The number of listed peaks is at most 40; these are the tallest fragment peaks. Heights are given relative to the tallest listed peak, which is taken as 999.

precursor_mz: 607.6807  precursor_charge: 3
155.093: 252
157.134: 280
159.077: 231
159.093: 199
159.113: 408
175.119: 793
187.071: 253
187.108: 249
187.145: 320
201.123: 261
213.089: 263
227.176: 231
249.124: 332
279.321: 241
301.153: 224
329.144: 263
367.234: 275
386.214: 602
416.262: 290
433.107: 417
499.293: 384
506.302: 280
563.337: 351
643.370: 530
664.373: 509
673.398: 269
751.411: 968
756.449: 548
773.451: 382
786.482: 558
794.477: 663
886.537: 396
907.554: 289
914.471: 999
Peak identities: {"y1 +R": 175.12, "y3 +LQ": 416.26, "y5 +TF": 664.37, "y6 +S": 751.41, "y7 +Y": 914.47, "b2 +EG": 187.07, "b8": 794.48, "b9 +I": 907.55, "a2": 159.08, "int(PVVA)": 367.23}
Possible identities:
#1 EGLKPVVAIYSTFLQR, probability 99%
Mods: none
Elemental formula: C85H137N21O23
Taxon: Cupriavidus metallidurans
Observed mass: 1820.020 Da
Cleavage: one end was not made by the enzyme

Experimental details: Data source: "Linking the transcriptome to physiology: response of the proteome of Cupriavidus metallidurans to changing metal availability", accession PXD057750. The analysed material came from Cupriavidus metallidurans CH34. Experimental condition: medium: Tris-buffered mineral salt medium with sodium gluconate. The proteins underwent trypsin digestion. Instrument: Orbitrap Exploris 480 (fragmentation by HCD).